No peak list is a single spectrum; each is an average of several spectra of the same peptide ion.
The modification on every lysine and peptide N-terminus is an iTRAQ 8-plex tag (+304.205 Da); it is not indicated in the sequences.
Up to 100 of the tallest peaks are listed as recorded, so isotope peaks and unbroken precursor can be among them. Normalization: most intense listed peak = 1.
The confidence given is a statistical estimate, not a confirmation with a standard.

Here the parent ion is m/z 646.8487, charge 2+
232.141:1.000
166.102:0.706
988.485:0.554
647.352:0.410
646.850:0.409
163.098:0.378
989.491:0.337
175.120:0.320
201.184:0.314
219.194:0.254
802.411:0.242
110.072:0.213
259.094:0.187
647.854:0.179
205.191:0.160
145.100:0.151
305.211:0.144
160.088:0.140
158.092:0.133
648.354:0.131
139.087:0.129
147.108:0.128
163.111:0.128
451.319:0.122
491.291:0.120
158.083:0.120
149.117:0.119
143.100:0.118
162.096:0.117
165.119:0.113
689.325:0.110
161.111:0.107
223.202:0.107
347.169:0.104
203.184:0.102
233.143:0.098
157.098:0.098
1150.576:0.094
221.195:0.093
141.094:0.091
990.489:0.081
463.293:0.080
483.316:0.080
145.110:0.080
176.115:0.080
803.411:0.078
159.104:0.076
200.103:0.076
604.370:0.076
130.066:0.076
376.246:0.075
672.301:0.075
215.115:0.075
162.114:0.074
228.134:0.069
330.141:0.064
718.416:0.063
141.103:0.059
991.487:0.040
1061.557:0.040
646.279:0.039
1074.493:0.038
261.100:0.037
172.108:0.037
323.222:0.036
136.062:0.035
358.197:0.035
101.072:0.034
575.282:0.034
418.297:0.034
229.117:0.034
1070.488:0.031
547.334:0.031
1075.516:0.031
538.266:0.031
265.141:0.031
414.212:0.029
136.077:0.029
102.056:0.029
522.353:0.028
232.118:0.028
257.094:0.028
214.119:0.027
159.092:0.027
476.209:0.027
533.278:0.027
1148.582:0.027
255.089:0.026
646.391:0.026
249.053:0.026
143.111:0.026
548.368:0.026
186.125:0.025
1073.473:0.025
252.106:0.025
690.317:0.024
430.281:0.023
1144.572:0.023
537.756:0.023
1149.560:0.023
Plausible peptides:
1. WINVEDGR (confident, 99%)
Modified residues: only the fixed ones
Formula: C50[13C]7H89N16[15N]O17
Calculated mass: 1291.6828 Da
Ion assignments: 102.056 (imm. E), 158.092 (y1-NH3), 159.092 (imm. W), 175.120 (y1), 215.115 (y2-NH3), 232.141 (y2), 233.143 (y2 M+1), 305.211 (intact tag), 330.141 (y3-NH3), 347.169 (y3), 463.293 (a1), 476.209 (y4), 491.291 (b1), 575.282 (y5), 604.370 (b2), 646.850 (precursor++), 647.352 (precursor++ M+1), 647.854 (precursor++ M+2), 648.354 (precursor++ M+3), 672.301 (y6-NH3), 689.325 (y6), 690.317 (y6 M+1), 718.416 (b3), 802.411 (y7), 803.411 (y7 M+1), 1061.557 (b6)

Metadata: Sampled organism(s): Escherichia coli. Fragment ions were generated by HCD.